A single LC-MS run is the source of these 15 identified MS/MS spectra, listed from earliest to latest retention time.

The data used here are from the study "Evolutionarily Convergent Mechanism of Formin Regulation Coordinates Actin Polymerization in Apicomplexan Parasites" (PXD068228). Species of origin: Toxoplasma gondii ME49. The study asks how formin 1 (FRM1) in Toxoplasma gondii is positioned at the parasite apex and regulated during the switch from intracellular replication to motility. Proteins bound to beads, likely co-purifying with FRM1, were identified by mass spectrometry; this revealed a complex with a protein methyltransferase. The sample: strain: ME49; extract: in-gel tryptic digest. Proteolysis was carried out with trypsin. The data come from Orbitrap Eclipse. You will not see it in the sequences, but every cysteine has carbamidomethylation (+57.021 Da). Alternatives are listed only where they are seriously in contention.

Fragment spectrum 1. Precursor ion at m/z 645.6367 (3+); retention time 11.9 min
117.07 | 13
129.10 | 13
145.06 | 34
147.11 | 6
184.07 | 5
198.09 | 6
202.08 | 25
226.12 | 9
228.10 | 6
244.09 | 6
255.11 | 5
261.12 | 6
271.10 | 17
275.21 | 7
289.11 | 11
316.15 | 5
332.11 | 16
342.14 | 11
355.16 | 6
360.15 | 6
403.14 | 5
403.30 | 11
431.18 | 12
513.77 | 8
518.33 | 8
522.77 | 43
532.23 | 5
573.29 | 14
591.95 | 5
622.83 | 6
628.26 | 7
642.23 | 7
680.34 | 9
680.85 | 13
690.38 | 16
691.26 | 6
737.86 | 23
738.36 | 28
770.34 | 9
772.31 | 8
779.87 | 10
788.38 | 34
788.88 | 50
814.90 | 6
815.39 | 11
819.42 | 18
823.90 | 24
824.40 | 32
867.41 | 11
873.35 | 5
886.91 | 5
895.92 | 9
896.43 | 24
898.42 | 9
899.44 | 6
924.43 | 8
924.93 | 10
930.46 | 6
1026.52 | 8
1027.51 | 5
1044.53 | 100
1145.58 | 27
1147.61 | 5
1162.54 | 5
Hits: {"SGGSATDDVTPQEGDDKKK": 0.99}
Intensity explained: 88%
Cleavages seen: 16 of 18
Taxon: Toxoplasma gondii
Ion assignments:
| m/z | ion |
|---|---|
| 117.07 | a2 |
| 129.10 | y1-H2O |
| 145.06 | b2 |
| 147.11 | y1 |
| 184.07 | b3-H2O |
| 202.08 | b3 |
| 226.12 | int(PQ) |
| 261.12 | a4 |
| 271.10 | b4-H2O |
| 275.21 | y2 |
| 289.11 | b4 |
| 316.15 | int(DVT) |
| 332.11 | int(TDD) |
| 342.14 | b5-H2O |
| 355.16 | int(PQE) |
| 360.15 | b5 |
| 403.30 | y3 |
| 431.18 | int(TDDV) |
| 513.77 | y9-H2O 2+ |
| 518.33 | y4 |
| 522.77 | y9 2+ |
| 573.29 | y10 2+ |
| 622.83 | y11 2+ |
| 642.23 | int(PQEGDD) |
| 680.34 | y12 2+ |
| 680.85 | y12 2+ M+1 |
| 690.38 | y6 |
| 691.26 | b8 |
| 737.86 | y13 2+ |
| 738.36 | y13 2+ M+1 |
| 772.31 | b9-H2O |
| 779.87 | y14-NH3 2+ |
| 788.38 | y14 2+ |
| 788.88 | y14 2+ M+1 |
| 814.90 | y15-H2O 2+ |
| 815.39 | y15-NH3 2+ |
| 819.42 | y7 |
| 823.90 | y15 2+ |
| 824.40 | y15 2+ M+1 |
| 867.41 | y16 2+ |
| 886.91 | y17-H2O 2+ |
| 895.92 | y17 2+ |
| 924.43 | y18 2+ |
| 924.93 | y18 2+ M+1 |
| 930.46 | y8-NH3 |
| 1026.52 | y9-H2O |
| 1027.51 | y9-NH3 |
| 1044.53 | y9 |
| 1145.58 | y10 |

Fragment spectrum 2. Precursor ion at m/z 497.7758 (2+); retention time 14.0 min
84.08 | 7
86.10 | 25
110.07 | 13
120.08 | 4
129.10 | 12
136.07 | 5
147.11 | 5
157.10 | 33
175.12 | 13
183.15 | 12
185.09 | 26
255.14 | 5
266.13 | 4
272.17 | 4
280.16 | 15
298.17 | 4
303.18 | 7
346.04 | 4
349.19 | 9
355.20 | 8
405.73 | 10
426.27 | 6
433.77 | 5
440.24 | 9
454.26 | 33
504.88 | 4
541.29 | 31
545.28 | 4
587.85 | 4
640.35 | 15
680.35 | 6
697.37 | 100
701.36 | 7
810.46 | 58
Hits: {"SPLGVTHQR": 0.99}
Intensity explained: 75%
Cleavages seen: 7 of 8
Taxon: Toxoplasma gondii
Ion assignments:
| m/z | ion |
|---|---|
| 86.10 | immonium L/I |
| 110.07 | immonium H |
| 157.10 | a2 |
| 175.12 | y1 |
| 185.09 | b2 |
| 280.16 | b3-H2O |
| 298.17 | b3 |
| 303.18 | y2 |
| 349.19 | y6 2+ |
| 355.20 | b4 |
| 405.73 | y7 2+ |
| 440.24 | y3 |
| 541.29 | y4 |
| 640.35 | y5 |
| 680.35 | y6-NH3 |
| 697.37 | y6 |
| 810.46 | y7 |

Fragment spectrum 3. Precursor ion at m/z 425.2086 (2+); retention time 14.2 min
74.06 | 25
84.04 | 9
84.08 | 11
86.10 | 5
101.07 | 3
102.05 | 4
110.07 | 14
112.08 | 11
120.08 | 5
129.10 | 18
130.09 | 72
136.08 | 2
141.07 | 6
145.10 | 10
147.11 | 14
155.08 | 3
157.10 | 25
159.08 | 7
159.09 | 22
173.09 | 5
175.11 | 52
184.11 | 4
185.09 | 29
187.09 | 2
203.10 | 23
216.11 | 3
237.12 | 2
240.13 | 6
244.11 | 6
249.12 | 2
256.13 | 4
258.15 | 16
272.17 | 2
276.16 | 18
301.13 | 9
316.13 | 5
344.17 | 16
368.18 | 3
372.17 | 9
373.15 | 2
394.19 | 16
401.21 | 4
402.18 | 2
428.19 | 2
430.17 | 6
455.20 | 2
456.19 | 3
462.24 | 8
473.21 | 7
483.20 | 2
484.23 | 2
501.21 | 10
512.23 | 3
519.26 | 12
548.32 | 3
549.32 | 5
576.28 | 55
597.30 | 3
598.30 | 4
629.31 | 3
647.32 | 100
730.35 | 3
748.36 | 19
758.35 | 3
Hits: {"TTAGGWEK": 0.99}
Intensity explained: 75%
Cleavages seen: 7 of 7
Taxon: Toxoplasma gondii
Ion assignments:
| m/z | ion |
|---|---|
| 74.06 | a1 |
| 84.04 | immonium E-H2O |
| 84.08 | immonium K-NH3 |
| 102.05 | immonium E |
| 129.10 | y1-H2O |
| 130.09 | y1-NH3 |
| 145.10 | int(TA-CO) |
| 147.11 | y1 |
| 155.08 | int(TA-H2O) |
| 159.09 | immonium W |
| 173.09 | int(TA) |
| 175.11 | a2 |
| 185.09 | b2-H2O |
| 203.10 | b2 |
| 216.11 | int(GW-CO) |
| 244.11 | int(GW) |
| 256.13 | b3-H2O |
| 258.15 | y2-H2O |
| 276.16 | y2 |
| 301.13 | int(GGW) |
| 316.13 | int(WE) |
| 372.17 | int(AGGW) |
| 373.15 | int(GWE) |
| 430.17 | int(GGWE) |
| 462.24 | y3 |
| 519.26 | y4 |
| 576.28 | y5 |
| 629.31 | y6-H2O |
| 647.32 | y6 |
| 730.35 | y7-H2O |
| 748.36 | y7 |

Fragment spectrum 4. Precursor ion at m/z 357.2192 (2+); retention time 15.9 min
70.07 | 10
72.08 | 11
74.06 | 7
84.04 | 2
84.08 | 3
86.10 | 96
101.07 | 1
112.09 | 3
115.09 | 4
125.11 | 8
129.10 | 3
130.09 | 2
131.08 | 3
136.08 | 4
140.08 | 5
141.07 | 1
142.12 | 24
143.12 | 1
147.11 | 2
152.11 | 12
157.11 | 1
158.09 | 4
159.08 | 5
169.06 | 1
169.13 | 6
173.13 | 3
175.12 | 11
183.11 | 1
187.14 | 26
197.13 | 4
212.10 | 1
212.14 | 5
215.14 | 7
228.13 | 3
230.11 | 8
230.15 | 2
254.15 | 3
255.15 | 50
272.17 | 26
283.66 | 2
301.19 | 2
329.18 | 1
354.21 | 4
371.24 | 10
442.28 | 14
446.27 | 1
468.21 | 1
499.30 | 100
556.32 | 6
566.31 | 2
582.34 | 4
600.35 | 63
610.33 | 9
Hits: {"LTGAVPR": 0.99}
Intensity explained: 81%
Cleavages seen: 6 of 6
Taxon: Toxoplasma gondii
Ion assignments:
| m/z | ion |
|---|---|
| 70.07 | immonium P |
| 72.08 | immonium V |
| 74.06 | immonium T |
| 86.10 | immonium L/I |
| 112.09 | immonium R-NH3 |
| 131.08 | int(TG-CO) |
| 141.07 | int(TG-H2O) |
| 157.11 | y1-H2O |
| 158.09 | y1-NH3 |
| 159.08 | int(TG) |
| 175.12 | y1 |
| 187.14 | a2 |
| 197.13 | b2-H2O |
| 212.10 | int(TGA-H2O) |
| 215.14 | b2 |
| 228.13 | int(GAV) |
| 230.11 | int(TGA) |
| 254.15 | b3-H2O |
| 255.15 | y2-NH3 |
| 272.17 | y2 |
| 329.18 | int(TGAV) |
| 354.21 | y3-NH3 |
| 371.24 | y3 |
| 442.28 | y4 |
| 499.30 | y5 |
| 582.34 | y6-H2O |
| 600.35 | y6 |

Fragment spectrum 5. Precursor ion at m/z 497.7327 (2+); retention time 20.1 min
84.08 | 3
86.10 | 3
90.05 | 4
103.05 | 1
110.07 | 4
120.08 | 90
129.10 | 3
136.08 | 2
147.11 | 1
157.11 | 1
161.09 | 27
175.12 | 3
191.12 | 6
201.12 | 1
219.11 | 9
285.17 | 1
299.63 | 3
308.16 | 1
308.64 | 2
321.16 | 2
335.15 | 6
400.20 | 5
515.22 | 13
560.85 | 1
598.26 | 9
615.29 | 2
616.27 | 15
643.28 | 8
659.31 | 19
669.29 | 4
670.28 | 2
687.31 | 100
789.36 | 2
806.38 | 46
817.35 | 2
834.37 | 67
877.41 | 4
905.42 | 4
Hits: {"RQDDTAFAA": 0.99}
Intensity explained: 92%
Cleavages seen: 7 of 8
Taxon: Toxoplasma gondii
Ion assignments:
| m/z | ion |
|---|---|
| 90.05 | y1 |
| 120.08 | immonium F |
| 161.09 | y2 |
| 191.12 | int(AF-CO) |
| 219.11 | int(AF) |
| 285.17 | b2 |
| 299.63 | b5-H2O 2+ |
| 308.16 | y3 |
| 308.64 | b5 2+ |
| 335.15 | b6-H2O 2+ |
| 400.20 | b3 |
| 515.22 | b4 |
| 598.26 | b5-H2O |
| 616.27 | b5 |
| 659.31 | a6 |
| 669.29 | b6-H2O |
| 670.28 | b6-NH3 |
| 687.31 | b6 |
| 806.38 | a7 |
| 817.35 | b7-NH3 |
| 834.37 | b7 |
| 877.41 | a8 |
| 905.42 | b8 |

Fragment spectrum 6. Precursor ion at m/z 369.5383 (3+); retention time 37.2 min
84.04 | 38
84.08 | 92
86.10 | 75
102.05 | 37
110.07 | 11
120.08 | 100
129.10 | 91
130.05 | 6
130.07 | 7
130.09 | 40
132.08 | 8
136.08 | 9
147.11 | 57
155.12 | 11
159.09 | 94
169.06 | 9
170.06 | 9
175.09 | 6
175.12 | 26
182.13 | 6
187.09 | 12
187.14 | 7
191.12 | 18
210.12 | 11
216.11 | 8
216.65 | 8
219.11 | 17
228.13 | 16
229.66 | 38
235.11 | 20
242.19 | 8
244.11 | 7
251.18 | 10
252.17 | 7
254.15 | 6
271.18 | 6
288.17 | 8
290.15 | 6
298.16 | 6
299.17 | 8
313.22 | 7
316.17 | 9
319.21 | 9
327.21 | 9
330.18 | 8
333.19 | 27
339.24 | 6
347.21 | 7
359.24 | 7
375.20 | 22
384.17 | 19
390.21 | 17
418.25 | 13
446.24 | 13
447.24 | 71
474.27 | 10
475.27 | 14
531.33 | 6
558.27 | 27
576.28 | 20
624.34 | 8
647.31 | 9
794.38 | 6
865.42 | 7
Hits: {"LKAFAEGGWK": 0.99}
Intensity explained: 70%
Cleavages seen: 8 of 9
Taxon: Toxoplasma gondii
Ion assignments:
| m/z | ion |
|---|---|
| 84.04 | immonium E-H2O |
| 84.08 | immonium K-NH3 |
| 86.10 | immonium L/I |
| 102.05 | immonium E |
| 120.08 | immonium F |
| 129.10 | y1-H2O |
| 130.09 | y1-NH3 |
| 147.11 | y1 |
| 159.09 | immonium W |
| 191.12 | int(AF-CO) |
| 216.11 | int(GW-CO) |
| 219.11 | int(AF) |
| 242.19 | b2 |
| 244.11 | int(GW) |
| 290.15 | int(AFA) |
| 313.22 | b3 |
| 316.17 | y2-NH3 |
| 333.19 | y2 |
| 347.21 | int(KAF) |
| 390.21 | y3 |
| 418.25 | int(KAFA) |
| 447.24 | y4 |
| 531.33 | b5 |
| 558.27 | y5-H2O |
| 576.28 | y5 |
| 647.31 | y6 |
| 794.38 | y7 |
| 865.42 | y8 |

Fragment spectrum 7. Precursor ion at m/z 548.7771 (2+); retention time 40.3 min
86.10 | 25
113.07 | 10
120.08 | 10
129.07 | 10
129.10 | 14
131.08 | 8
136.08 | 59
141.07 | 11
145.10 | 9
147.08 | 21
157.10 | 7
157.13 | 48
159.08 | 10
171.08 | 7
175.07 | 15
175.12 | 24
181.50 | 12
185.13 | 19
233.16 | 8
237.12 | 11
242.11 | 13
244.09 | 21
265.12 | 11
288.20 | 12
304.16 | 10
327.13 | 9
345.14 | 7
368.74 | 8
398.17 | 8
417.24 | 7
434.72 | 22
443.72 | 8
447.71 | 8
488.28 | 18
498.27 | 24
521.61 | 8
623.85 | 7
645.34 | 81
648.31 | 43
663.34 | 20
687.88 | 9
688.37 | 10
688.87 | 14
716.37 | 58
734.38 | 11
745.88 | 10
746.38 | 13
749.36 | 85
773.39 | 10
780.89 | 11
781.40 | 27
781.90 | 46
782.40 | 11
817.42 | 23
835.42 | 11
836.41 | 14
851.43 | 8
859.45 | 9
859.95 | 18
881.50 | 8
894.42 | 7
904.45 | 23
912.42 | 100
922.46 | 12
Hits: {"ALYTCAIER": 0.99}
Intensity explained: 37%
Cleavages seen: 7 of 8
Taxon: Toxoplasma gondii
Ion assignments:
| m/z | ion |
|---|---|
| 86.10 | immonium L/I |
| 136.08 | immonium Y |
| 157.13 | a2 |
| 175.12 | y1 |
| 185.13 | b2 |
| 304.16 | y2 |
| 417.24 | y3 |
| 447.71 | y7-H2O 2+ |
| 488.28 | y4 |
| 648.31 | y5 |
| 749.36 | y6 |
| 894.42 | y7-H2O |
| 912.42 | y7 |

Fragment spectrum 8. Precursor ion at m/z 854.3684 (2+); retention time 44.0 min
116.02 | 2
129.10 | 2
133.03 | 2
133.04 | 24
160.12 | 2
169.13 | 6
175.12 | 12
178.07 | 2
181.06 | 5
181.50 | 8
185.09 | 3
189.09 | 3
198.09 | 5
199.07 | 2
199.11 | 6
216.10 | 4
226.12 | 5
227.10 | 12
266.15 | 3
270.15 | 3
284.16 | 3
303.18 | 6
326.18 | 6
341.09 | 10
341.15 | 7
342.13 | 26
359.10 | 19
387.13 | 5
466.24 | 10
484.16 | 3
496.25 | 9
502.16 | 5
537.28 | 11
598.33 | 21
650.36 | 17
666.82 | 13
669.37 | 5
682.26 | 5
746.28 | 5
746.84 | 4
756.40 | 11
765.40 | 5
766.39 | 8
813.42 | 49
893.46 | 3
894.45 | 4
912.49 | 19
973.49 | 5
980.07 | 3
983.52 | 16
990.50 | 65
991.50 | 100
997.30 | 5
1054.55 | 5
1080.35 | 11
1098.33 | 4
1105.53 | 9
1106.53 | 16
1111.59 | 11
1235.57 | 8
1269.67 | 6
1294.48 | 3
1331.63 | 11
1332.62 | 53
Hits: {"ESCPEDPQDLAYQR": 0.99}
Intensity explained: 33%
Cleavages seen: 9 of 13
Taxon: Toxoplasma gondii
Ion assignments:
| m/z | ion |
|---|---|
| 133.04 | immonium C(cam) |
| 175.12 | y1 |
| 189.09 | a2 |
| 199.07 | b2-H2O |
| 303.18 | y2 |
| 341.15 | int(DPQ) |
| 342.13 | int(PED) |
| 359.10 | b3-H2O |
| 387.13 | int(CPE) |
| 466.24 | y3 |
| 502.16 | int(CPED) |
| 537.28 | y4 |
| 650.36 | y5 |
| 682.26 | int(PEDPQD) |
| 765.40 | y6 |
| 990.50 | y8 |
| 1105.53 | y9 |
| 1331.63 | y11 |

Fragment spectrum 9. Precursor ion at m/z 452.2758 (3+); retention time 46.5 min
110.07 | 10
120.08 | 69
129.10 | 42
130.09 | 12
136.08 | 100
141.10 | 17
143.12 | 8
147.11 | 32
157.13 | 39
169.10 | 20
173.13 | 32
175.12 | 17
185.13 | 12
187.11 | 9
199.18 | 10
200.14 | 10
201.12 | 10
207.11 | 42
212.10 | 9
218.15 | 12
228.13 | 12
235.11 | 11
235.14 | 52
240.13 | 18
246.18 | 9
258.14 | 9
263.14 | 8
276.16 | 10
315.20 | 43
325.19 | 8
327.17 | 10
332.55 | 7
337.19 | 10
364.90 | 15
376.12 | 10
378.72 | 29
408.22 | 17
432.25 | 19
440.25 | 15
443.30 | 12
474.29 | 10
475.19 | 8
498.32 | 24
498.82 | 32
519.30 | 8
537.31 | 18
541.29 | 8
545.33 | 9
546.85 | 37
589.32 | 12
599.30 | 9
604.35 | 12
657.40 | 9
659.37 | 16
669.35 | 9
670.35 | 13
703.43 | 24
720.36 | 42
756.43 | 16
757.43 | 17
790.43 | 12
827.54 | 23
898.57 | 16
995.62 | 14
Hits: {"VYPPAASLIKPAK": 0.99}
Intensity explained: 44%
Cleavages seen: 8 of 12
Taxon: Toxoplasma gondii
Ion assignments:
| m/z | ion |
|---|---|
| 129.10 | y1-H2O |
| 130.09 | y1-NH3 |
| 136.08 | immonium Y |
| 147.11 | y1 |
| 200.14 | y2-H2O |
| 201.12 | y2-NH3 |
| 218.15 | y2 |
| 235.14 | a2 |
| 240.13 | int(PAA) |
| 263.14 | b2 |
| 315.20 | y3 |
| 327.17 | int(PAAS) |
| 332.55 | y10 3+ |
| 337.19 | int(PPAA) |
| 364.90 | y11 3+ |
| 440.25 | int(PAASL) |
| 443.30 | y4 |
| 498.32 | y10 2+ |
| 537.31 | int(PPAASL) |
| 546.85 | y11 2+ |
| 827.54 | y8 |
| 898.57 | y9 |
| 995.62 | y10 |

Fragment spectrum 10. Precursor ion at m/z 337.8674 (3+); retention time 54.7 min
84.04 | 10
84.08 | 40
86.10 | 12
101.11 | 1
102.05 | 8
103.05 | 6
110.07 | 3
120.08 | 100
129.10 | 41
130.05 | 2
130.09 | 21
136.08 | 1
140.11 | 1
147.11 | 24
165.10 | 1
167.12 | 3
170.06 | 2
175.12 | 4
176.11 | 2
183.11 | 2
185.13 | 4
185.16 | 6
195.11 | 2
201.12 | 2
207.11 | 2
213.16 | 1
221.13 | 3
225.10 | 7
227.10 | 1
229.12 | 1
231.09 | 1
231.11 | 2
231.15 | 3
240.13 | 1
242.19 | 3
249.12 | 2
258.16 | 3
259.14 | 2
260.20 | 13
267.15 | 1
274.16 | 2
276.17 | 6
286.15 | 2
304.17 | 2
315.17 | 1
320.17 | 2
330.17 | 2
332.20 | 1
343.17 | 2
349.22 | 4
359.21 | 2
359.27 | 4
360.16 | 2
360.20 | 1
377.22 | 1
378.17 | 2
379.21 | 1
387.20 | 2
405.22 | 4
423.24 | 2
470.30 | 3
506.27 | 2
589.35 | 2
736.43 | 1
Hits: {"FKFTEVLK": 0.99}
Intensity explained: 81%
Cleavages seen: 5 of 7
Taxon: Toxoplasma gondii
Ion assignments:
| m/z | ion |
|---|---|
| 84.04 | immonium E-H2O |
| 84.08 | immonium K-NH3 |
| 86.10 | immonium L/I |
| 101.11 | immonium K |
| 102.05 | immonium E |
| 120.08 | immonium F |
| 129.10 | y1-H2O |
| 130.09 | y1-NH3 |
| 147.11 | y1 |
| 185.16 | int(VL-CO) |
| 201.12 | int(EV-CO) |
| 213.16 | int(VL) |
| 221.13 | int(FT-CO) |
| 229.12 | int(EV) |
| 231.11 | int(FT-H2O) |
| 242.19 | y2-H2O |
| 249.12 | int(FT) |
| 258.16 | b2-H2O |
| 259.14 | b2-NH3 |
| 260.20 | y2 |
| 276.17 | b2 |
| 330.17 | int(TEV) |
| 359.21 | int(KFT-H2O) |
| 359.27 | y3 |
| 360.16 | int(FTE-H2O) |
| 377.22 | int(KFT) |
| 378.17 | int(FTE) |
| 423.24 | b3 |
| 470.30 | y4-H2O |
| 589.35 | y5 |
| 736.43 | y6 |

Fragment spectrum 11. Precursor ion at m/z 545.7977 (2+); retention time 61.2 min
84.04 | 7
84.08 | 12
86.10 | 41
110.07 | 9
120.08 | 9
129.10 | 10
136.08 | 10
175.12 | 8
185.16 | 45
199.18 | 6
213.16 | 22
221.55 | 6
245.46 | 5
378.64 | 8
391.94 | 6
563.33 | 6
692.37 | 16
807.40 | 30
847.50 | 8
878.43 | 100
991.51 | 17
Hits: {"VLADEIQFR": 0.99}
Intensity explained: 79%
Cleavages seen: 6 of 8
Taxon: Toxoplasma gondii
Ion assignments:
| m/z | ion |
|---|---|
| 84.04 | immonium E-H2O |
| 86.10 | immonium L/I |
| 120.08 | immonium F |
| 175.12 | y1 |
| 185.16 | a2 |
| 213.16 | b2 |
| 563.33 | y4 |
| 692.37 | y5 |
| 807.40 | y6 |
| 878.43 | y7 |
| 991.51 | y8 |

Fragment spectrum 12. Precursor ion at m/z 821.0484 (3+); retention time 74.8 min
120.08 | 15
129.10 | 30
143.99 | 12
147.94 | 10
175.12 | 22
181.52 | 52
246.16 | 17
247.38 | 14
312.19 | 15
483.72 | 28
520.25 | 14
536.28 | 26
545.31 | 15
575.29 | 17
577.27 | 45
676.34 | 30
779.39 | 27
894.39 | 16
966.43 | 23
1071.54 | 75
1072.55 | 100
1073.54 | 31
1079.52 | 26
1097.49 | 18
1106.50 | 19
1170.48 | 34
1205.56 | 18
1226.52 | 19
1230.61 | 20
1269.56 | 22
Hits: {"EHDQTLNQLLVEM(ox)DGFNQASR": 0.90}
Intensity explained: 33%
Cleavages seen: 8 of 20
Taxon: Toxoplasma gondii
Ion assignments:
| m/z | ion |
|---|---|
| 120.08 | immonium F |
| 175.12 | y1 |
| 483.72 | b8 2+ |
| 575.29 | y5 |
| 779.39 | y7 |
| 894.39 | y8 |
| 966.43 | b8 |
| 1079.52 | b9 |
| 1106.50 | y10-CH4SO |
| 1170.48 | y10 |
| 1205.56 | y11-CH4SO |
| 1269.56 | y11 |

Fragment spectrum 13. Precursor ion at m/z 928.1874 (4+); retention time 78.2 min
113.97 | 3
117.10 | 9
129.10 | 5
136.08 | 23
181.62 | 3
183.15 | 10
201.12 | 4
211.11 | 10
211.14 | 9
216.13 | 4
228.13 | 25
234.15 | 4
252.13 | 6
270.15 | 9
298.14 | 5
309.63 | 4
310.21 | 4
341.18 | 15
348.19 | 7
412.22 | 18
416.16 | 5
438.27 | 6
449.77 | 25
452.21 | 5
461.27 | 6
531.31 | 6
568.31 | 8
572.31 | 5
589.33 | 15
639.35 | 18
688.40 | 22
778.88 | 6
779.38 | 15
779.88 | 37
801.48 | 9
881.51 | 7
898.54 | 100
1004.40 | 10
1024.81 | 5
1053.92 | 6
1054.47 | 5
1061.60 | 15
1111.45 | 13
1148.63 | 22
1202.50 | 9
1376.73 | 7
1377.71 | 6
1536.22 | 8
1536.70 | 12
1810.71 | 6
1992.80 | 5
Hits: {"VQPTAAAPSCACESEDSESKEVDISYPLVQLNSK": 0.90}
Intensity explained: 69%
Cleavages seen: 12 of 33
Taxon: Toxoplasma gondii
Ion assignments:
| m/z | ion |
|---|---|
| 129.10 | y1-H2O |
| 136.08 | immonium Y |
| 183.15 | int(PL-CO) |
| 201.12 | int(IS) |
| 211.11 | b2-NH3 |
| 211.14 | int(PL) |
| 216.13 | y2-H2O |
| 228.13 | b2 |
| 234.15 | y2 |
| 252.13 | int(PTA-H2O) |
| 270.15 | int(PTA) |
| 310.21 | int(PLV) |
| 341.18 | int(PTAA) |
| 348.19 | y3 |
| 412.22 | int(PTAAA) |
| 416.16 | int(APSC) |
| 449.77 | y8 2+ |
| 461.27 | y4 |
| 531.31 | y9 2+ |
| 568.31 | b6 |
| 572.31 | y5-NH3 |
| 589.33 | y5 |
| 639.35 | b7 |
| 688.40 | y6 |
| 801.48 | y7 |
| 881.51 | y8-NH3 |
| 898.54 | y8 |
| 1061.60 | y9 |
| 1148.63 | y10 |

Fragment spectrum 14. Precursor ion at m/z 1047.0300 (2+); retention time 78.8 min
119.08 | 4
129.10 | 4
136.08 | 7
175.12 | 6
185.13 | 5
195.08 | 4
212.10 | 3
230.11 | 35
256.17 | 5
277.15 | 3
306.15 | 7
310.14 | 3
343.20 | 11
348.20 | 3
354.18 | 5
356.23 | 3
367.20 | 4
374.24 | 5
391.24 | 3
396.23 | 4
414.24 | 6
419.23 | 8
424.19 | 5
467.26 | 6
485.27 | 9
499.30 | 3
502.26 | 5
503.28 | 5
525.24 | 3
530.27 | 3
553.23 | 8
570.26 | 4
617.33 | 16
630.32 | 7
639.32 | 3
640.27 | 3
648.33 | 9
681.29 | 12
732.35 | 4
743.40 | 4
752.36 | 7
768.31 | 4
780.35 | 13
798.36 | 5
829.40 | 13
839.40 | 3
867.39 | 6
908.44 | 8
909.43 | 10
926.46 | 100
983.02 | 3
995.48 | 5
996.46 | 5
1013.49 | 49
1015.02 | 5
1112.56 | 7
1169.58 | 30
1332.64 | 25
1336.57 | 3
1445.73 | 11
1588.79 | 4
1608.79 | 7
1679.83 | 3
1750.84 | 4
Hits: {"TQIAAYLYGVSPPDNEQVK": 0.99}
Intensity explained: 80%
Cleavages seen: 15 of 18
Taxon: Toxoplasma gondii
Ion assignments:
| m/z | ion |
|---|---|
| 129.10 | y1-H2O |
| 136.08 | immonium Y |
| 185.13 | int(IA) |
| 212.10 | b2-H2O |
| 230.11 | b2 |
| 256.17 | int(IAA) |
| 277.15 | int(YL) |
| 306.15 | int(AAY) |
| 310.14 | int(PPD) |
| 343.20 | b3 |
| 356.23 | y3-H2O |
| 374.24 | y3 |
| 396.23 | b4-H2O |
| 414.24 | b4 |
| 419.23 | int(IAAY) |
| 424.19 | int(PPDN) |
| 467.26 | b5-H2O |
| 485.27 | b5 |
| 503.28 | y4 |
| 617.33 | y5 |
| 630.32 | b6-H2O |
| 648.33 | b6 |
| 681.29 | int(PPDNEQ) |
| 732.35 | y6 |
| 743.40 | b7-H2O |
| 829.40 | y7 |
| 908.44 | y8-H2O |
| 909.43 | y8-NH3 |
| 926.46 | y8 |
| 995.48 | y9-H2O |
| 996.46 | y9-NH3 |
| 1013.49 | y9 |
| 1112.56 | y10 |
| 1169.58 | y11 |
| 1332.64 | y12 |
| 1445.73 | y13 |
| 1608.79 | y14 |
| 1679.83 | y15 |

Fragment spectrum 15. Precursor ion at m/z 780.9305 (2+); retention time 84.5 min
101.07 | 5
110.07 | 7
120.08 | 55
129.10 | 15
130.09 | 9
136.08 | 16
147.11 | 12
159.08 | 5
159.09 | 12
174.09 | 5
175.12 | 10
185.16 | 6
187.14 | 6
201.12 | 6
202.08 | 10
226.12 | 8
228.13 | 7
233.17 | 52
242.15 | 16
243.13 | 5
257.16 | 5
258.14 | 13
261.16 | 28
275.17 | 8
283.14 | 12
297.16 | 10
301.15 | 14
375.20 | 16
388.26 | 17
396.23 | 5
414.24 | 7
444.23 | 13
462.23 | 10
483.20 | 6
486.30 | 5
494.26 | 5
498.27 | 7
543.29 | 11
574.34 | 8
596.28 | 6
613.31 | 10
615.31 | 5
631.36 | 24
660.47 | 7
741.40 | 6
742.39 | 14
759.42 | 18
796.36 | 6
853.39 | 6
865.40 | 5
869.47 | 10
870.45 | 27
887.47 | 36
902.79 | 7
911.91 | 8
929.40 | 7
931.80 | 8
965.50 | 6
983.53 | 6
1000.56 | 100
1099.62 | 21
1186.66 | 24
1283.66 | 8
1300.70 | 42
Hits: {"FLNSVIQQGWLQK": 0.99}
Intensity explained: 76%
Cleavages seen: 11 of 12
Taxon: Toxoplasma gondii
Ion assignments:
| m/z | ion |
|---|---|
| 101.07 | immonium Q |
| 120.08 | immonium F |
| 129.10 | y1-H2O |
| 130.09 | y1-NH3 |
| 147.11 | y1 |
| 159.09 | immonium W |
| 174.09 | int(NS-CO) |
| 202.08 | int(NS) |
| 228.13 | int(LN) |
| 233.17 | a2 |
| 242.15 | int(IQ) |
| 257.16 | y2-H2O |
| 258.14 | y2-NH3 |
| 261.16 | b2 |
| 275.17 | y2 |
| 283.14 | int(NSV-H2O) |
| 301.15 | int(NSV) |
| 375.20 | b3 |
| 388.26 | y3 |
| 414.24 | int(LNSV) |
| 444.23 | b4-H2O |
| 462.23 | b4 |
| 543.29 | b5-H2O |
| 574.34 | y4 |
| 631.36 | y5 |
| 742.39 | y6-NH3 |
| 759.42 | y6 |
| 870.45 | y7-NH3 |
| 887.47 | y7 |
| 983.53 | y8-NH3 |
| 1000.56 | y8 |
| 1099.62 | y9 |
| 1186.66 | y10 |
| 1300.70 | y11 |